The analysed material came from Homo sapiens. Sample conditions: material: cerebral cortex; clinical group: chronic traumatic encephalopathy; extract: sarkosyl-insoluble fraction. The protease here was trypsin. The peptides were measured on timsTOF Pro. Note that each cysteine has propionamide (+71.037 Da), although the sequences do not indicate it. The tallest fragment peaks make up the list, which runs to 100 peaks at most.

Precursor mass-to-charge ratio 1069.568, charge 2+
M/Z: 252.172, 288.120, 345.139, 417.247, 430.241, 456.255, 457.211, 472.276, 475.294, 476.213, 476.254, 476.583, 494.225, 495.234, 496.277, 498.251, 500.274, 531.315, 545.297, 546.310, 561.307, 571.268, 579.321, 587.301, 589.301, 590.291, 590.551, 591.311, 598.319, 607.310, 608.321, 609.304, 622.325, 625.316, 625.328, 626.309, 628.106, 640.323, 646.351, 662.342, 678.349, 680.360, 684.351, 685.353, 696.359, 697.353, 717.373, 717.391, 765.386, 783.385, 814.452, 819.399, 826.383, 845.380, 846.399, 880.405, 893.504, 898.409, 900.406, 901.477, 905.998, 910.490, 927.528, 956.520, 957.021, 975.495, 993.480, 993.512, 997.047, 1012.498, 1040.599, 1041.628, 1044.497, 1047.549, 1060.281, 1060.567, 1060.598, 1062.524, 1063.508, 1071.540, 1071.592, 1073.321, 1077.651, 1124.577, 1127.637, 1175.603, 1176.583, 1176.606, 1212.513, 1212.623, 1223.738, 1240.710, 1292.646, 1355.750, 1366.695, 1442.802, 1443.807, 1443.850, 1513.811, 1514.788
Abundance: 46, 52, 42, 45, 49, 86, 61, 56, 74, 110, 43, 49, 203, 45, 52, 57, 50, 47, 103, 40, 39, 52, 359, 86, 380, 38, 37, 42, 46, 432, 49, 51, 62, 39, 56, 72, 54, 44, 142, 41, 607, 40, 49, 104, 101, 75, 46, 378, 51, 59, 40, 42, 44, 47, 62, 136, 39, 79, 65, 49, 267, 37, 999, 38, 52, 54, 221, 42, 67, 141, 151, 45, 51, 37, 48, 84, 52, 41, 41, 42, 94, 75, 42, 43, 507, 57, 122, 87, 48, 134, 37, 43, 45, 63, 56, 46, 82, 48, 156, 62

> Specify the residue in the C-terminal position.
Arginine, R.

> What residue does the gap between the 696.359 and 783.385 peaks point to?
That is a gap of 87.026, so it matches serine (S) (residue mass 87.032).

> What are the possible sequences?
EPTPSIASDISLPIATQELR 99%

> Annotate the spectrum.
417.247 y(3), 494.225 b(5)-H2O, 496.277 internal PTPSI, 545.297 y(4), 571.268 internal PSIASD, 607.310 b(6)-H2O, 625.316 b(6), 646.351 y(5), 678.349 b(7)-H2O, 696.359 b(7), 717.391 y(6), 765.386 b(8)-H2O, 783.385 b(8), 880.405 b(9)-H2O, 898.409 b(9), 905.998 y(17)++, 910.490 y(8)-NH3, 927.528 y(8), 956.520 y(18)++, 957.021 y(18)++ M+1, 993.480 b(10)-H2O, 1040.599 y(9), 1060.567 parent-H2O++, 1127.637 y(10), 1240.710 y(11), 1355.750 y(12), 1442.802 y(13), 1513.811 y(14)

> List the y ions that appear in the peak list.
y3, y4, y5, y6, y8, y9, y10, y11, y12, y13, y14, y17 and y18.

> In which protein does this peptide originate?
Extended synaptotagmin-2 (ESYT2, A0FGR8), residues 751 to 770.

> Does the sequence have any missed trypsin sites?
Missed sites: 0.